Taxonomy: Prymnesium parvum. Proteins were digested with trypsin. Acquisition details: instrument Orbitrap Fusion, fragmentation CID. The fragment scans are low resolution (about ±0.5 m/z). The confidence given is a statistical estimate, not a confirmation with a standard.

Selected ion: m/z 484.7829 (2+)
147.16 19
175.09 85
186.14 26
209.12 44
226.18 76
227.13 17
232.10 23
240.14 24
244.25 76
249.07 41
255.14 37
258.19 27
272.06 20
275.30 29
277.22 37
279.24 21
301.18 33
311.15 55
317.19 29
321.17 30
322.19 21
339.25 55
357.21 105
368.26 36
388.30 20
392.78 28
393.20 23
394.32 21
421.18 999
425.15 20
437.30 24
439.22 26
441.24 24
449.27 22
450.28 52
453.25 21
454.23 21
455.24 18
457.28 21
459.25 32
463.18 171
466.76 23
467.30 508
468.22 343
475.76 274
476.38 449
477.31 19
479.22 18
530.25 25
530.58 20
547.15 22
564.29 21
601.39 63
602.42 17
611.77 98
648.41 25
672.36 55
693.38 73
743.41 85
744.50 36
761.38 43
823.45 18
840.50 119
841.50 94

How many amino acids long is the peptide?
Peptide length = 11 residues.

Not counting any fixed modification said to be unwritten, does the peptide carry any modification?
No modification to report.

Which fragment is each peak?
175.09 is y1 +R, 317.19 is y3 +AA, 388.30 is y4 +A, 459.25 is y5 +A, 530.25 is y6 +A, 601.39 is y7 +A, 672.36 is y8 +A, 743.41 is y9 +A, 840.50 is y10 +P, 226.18 is b2 +KP, 368.26 is b4 +AA, 439.22 is b5 +A, 441.24 is y5-H2O, 823.45 is y10-NH3, 209.12 is b2-NH3, 279.24 is b3-H2O, 564.29 is b7-NH3, 421.18 is y10^2+ or b5-H2O, 475.76 is prec-H2O^2+, 602.42 is y7 iso1, 744.50 is y9 iso1

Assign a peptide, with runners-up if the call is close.
KPAAAAAAAAR
Match confidence: 0.99
Lower-ranked matches: none found

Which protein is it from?
DUF1995 domain-containing protein (AB1Y20_022215, A0AB34JIP4), residues 158 to 168.

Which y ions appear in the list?
y1, y3, y4, y5, y6, y7, y8, y9 and y10.

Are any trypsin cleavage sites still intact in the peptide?
Zero missed sites.